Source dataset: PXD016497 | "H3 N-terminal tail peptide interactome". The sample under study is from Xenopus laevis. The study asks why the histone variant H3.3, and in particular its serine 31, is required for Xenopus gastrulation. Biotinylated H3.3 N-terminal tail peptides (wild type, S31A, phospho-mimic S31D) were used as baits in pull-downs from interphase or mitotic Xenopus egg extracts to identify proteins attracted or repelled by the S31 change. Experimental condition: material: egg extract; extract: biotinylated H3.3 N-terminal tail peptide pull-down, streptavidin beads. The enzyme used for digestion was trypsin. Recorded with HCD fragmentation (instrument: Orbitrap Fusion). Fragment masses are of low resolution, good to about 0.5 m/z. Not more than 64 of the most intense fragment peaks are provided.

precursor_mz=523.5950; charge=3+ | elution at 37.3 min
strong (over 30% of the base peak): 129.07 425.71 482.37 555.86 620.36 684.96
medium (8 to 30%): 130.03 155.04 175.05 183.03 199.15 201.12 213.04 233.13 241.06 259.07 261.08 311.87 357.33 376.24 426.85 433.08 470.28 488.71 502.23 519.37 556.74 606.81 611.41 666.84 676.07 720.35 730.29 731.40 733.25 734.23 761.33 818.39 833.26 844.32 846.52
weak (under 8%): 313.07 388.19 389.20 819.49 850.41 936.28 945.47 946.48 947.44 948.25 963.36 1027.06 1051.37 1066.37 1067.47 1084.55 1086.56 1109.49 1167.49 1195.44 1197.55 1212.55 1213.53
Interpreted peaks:
175.05,y1
311.87,y4^2+
376.24,y5^2+
850.41,y6
425.71,y6^2+
963.36,y7
482.37,y7^2+
555.86,y8^2+
620.36,y9^2+
684.96,y10^2+
720.35,y11^2+
201.12,b2
818.39,b7
947.44,b8
945.47,y7-H2O
676.07,y10-H2O^2+
183.03,b2-H2O
819.49,b7 isotope
948.25,b8 isotope
Sequences that fit:
1. EAEEFIVEQYRR (prob. 0.99)
Molecular formula: C69H105N19O23
Calculated mass: 1567.7631 Da
Precursor mass error: +0.1 ppm
Share of listed intensity explained: 48%